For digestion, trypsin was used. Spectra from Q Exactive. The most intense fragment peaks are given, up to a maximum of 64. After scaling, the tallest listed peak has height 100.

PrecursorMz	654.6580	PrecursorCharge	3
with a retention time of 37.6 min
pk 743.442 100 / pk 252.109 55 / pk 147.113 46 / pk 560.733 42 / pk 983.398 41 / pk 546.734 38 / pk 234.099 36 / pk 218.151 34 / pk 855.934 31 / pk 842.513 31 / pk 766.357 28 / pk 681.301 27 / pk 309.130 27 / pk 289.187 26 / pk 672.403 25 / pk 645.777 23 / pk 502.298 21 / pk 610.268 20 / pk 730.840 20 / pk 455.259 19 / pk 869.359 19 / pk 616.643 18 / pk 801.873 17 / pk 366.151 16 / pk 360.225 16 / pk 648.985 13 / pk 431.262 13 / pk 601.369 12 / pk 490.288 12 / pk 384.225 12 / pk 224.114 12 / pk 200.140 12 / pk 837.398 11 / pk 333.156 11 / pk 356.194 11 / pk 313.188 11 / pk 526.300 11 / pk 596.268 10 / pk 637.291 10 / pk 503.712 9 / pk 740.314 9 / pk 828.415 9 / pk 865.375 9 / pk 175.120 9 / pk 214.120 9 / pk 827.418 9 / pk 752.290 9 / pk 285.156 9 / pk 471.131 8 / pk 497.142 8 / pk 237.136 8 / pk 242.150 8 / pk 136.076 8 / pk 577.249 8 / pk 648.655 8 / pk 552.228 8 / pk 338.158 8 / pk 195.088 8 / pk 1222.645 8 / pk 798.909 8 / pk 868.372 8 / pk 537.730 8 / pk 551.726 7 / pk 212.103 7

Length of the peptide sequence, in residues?
22 residues in total.

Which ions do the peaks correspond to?
imm(Y) at 136.076; y1 at 147.113; internal-GH at 195.088; y2-H2O at 200.140; internal-PN at 212.103; internal-AAA at 214.120; y2 at 218.151; a3 at 224.114; b3-H2O at 234.099; internal-HV at 237.136; internal-VAA at 242.150; b3 at 252.109; internal-AAAA at 285.156; y3 at 289.187; b4 at 309.130; internal-AAVA at 313.188; a5 at 338.158; y4 at 360.225; b5 at 366.151; y5 at 431.262; y11²⁺ at 490.288; y6 at 502.298; b12-H2O²⁺ at 551.726; b12-H2O²⁺ 13C at 552.228; b12²⁺ at 560.733; b7 at 577.249; y7 at 601.369; b13²⁺ at 610.268; y20³⁺ at 616.643; b14²⁺ at 645.777; p-H2O³⁺ at 648.655; p-NH3³⁺ at 648.985; y8 at 672.403; b15²⁺ at 681.301; b16²⁺ at 730.840; b8 at 740.314; y9 at 743.442; b17²⁺ at 766.357; y17²⁺ at 798.909; b18²⁺ at 801.873; y18²⁺ at 827.418; b19²⁺ at 837.398; y10 at 842.513; y19²⁺ at 855.934; b10 at 868.372; b11 at 983.398; y14 at 1222.645

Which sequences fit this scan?
1. GGHGGPNYGADHVAAVAAAAAK [99%]